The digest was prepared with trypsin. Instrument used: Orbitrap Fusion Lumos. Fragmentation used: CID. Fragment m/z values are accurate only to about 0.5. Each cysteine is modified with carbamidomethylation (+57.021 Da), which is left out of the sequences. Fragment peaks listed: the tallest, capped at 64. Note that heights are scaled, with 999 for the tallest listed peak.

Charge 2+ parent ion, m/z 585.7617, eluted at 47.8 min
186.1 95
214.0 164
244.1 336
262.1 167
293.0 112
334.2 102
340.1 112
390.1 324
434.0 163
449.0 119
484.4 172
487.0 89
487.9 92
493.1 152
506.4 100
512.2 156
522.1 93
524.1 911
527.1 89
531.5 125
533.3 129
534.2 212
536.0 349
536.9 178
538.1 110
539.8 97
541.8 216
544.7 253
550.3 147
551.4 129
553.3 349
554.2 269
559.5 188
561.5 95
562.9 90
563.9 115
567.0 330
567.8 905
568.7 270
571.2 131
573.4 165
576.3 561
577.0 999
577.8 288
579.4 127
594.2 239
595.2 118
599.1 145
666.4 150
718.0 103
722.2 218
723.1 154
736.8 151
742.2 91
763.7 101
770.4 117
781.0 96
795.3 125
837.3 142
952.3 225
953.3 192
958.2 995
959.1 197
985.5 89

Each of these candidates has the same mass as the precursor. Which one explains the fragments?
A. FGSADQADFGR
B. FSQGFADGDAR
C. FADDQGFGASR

Option: C; peptide: FADDQGFGASR.

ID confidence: 99%
Identified fragments:
* 262.1 = y2
* 334.2 = b3
* 390.1 = y4
* 449.0 = b4
* 512.2 = y10(2+)
* 594.2 = y6
* 595.2 = y6 isotope
* 722.2 = y7
* 837.3 = y8
* 952.3 = y9